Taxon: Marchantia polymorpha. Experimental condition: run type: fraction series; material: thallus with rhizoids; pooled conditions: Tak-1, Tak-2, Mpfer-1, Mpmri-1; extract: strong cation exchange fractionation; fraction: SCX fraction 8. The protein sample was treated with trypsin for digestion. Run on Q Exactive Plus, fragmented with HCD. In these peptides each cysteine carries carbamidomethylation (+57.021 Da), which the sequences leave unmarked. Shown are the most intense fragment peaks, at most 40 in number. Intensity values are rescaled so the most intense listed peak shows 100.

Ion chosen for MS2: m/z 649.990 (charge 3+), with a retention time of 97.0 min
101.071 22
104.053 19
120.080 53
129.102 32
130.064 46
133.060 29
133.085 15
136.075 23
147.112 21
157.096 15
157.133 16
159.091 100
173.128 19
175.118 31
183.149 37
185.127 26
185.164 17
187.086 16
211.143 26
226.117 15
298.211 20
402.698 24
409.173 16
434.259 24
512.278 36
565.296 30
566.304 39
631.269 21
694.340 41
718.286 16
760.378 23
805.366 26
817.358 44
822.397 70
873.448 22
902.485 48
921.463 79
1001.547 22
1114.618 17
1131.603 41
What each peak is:
immonium Q: 101.071
immonium M: 104.053
a2: 129.102
y1: 147.112
b2: 157.096
immonium W: 159.091
int(PL-CO): 183.149
int(PL): 211.143
y7-H2O^2: 402.698
y4: 434.259
y5: 565.296
y10^2: 566.304
b6: 631.269
y6: 694.340
y7-NH3: 805.366
b7: 817.358
y7: 822.397
y8: 921.463
y10: 1131.603
Likeliest peptide: VGDDLMWPLVQEMSTVK 0.99
Modified residues: none | Theoretical neutral mass: 1946.9482 Da | Share of listed intensity explained: 58% | Neutral mass: 1946.948 Da | Order not shown by the fragments: V1-G2, D3-M6, P8-L9, S14-V16